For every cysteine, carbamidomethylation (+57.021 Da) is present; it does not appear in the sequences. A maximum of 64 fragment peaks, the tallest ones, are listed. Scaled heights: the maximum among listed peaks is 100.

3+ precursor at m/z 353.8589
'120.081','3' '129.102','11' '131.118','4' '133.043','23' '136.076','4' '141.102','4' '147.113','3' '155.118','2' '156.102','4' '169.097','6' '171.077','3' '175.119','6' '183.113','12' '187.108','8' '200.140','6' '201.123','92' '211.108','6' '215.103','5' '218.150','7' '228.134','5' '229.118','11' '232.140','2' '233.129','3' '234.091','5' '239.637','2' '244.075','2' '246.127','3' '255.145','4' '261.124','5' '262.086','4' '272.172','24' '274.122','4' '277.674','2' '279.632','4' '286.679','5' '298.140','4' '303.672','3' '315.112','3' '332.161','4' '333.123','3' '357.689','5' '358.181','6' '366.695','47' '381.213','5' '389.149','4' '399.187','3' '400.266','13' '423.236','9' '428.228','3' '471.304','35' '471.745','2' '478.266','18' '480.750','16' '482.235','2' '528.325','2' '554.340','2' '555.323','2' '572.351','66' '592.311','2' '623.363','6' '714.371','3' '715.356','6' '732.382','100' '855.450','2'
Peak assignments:
- C(cam) immonium, 133.04
- y1, 175.12
- a2, 187.11
- AK internal, 200.14
- DI-CO internal, 201.12
- b2, 215.10
- DI internal, 229.12
- CT-CO internal, 234.09
- CT-H2O internal, 244.08
- IC-CO internal, 246.13
- y2-NH3, 255.15
- CT internal, 262.09
- y2, 272.17
- IC internal, 274.12
- y5-H2O++, 277.67
- y5++, 286.68
- CTA-H2O internal, 315.11
- CTA internal, 333.12
- y6-H2O++, 357.69
- y6-NH3++, 358.18
- y6++, 366.70
- DIC internal, 389.15
- y3, 400.27
- y7++, 423.24
- y4, 471.30
- y8-H2O++, 471.75
- y8++, 480.75
- y5-H2O, 554.34
- y5-NH3, 555.32
- y5, 572.35
- y6-H2O, 714.37
- y6-NH3, 715.36
- y6, 732.38
Candidate peptides:
  VDICTAKPR 0.99
Mods: only the fixed ones; Elemental formula: C44H78N14O14S; Monoisotopic mass: 1058.5543 Da; Intensity explained: 79%; Bonds covered: 8 of 8; Source protein: Antithrombin-III (SERPINC1, P01008); Taxon: Homo sapiens; Neutral mass: 1058.555 Da

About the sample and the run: Biological source: Homo sapiens. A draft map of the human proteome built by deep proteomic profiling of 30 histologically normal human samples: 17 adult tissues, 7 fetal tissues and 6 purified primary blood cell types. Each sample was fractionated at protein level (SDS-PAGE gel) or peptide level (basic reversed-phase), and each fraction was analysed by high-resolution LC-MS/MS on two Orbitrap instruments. Sample details: clinical group: histologically normal; time: fetal; material: gut; extract: basic reversed-phase peptide fractionation; method: basic reversed-phase fractionation, LTQ Orbitrap Elite; fraction: 16. Precursors were fragmented using HCD.